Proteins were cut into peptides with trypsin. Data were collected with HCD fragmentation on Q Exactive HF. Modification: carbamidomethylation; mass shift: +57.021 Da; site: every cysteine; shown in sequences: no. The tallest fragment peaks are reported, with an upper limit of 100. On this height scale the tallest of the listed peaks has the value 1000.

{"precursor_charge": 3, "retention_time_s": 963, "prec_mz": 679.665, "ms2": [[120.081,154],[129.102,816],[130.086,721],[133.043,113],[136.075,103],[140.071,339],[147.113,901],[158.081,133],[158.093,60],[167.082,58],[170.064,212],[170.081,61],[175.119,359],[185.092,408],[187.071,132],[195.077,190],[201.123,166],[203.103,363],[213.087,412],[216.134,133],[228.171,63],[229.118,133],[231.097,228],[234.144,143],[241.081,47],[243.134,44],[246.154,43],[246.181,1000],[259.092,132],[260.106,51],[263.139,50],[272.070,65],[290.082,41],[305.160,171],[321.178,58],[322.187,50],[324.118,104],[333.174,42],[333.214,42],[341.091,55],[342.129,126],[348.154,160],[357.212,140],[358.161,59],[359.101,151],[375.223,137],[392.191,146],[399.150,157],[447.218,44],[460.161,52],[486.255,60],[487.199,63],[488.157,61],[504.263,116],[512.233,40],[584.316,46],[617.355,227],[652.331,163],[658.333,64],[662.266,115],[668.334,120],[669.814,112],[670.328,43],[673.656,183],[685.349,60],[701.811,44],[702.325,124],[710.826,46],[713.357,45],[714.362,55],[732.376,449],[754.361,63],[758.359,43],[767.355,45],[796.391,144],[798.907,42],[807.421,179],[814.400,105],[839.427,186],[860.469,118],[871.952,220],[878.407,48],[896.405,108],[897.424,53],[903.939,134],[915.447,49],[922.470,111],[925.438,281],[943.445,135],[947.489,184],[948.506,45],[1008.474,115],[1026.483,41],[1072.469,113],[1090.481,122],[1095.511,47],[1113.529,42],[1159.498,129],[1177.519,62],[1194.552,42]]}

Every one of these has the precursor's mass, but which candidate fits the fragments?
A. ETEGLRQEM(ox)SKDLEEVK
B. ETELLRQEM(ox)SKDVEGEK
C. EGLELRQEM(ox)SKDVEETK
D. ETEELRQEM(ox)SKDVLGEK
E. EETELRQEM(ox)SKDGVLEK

Option A. Tally of matched b and y ions: 19 for A, 5 for B, 2 for C, 6 for D and 4 for E.

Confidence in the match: confident, 99%
Identified fragments:
129.102,y1-H2O
130.086,y1-NH3
147.113,y1
187.071,int(EG)
201.123,int(DL-CO)
203.103,a2
213.087,b2-H2O
216.134,int(SK)
228.171,y2-H2O
229.118,int(DL)
231.097,b2
241.081,int(EE-H2O)
243.134,int(LE)
246.181,y2
259.092,int(EE)
342.129,b3-H2O
357.212,y3-H2O
358.161,int(DLE)
375.223,y3
399.150,b4-H2O
486.255,y4-H2O
487.199,int(DLEE)
504.263,y4
512.233,b5-H2O
617.355,y5
658.333,precursor-CH4SO^3
668.334,b6-H2O
673.656,precursor-H2O^3
701.811,b12-H2O^2
710.826,b12^2
714.362,y6-H2O
732.376,y6
754.361,y12^2
758.359,b13-H2O^2
767.355,b13^2
796.391,b7-H2O
807.421,y14-CH4SO^2
814.400,b7
839.427,y14^2
860.469,y7
871.952,y15-CH4SO^2
896.405,b15^2
903.939,y15^2
915.447,a8
925.438,b8-H2O
943.445,b8
947.489,y8
1026.483,b9-CH4SO
1072.469,b9-H2O
1090.481,b9
1159.498,b10-H2O
1177.519,b10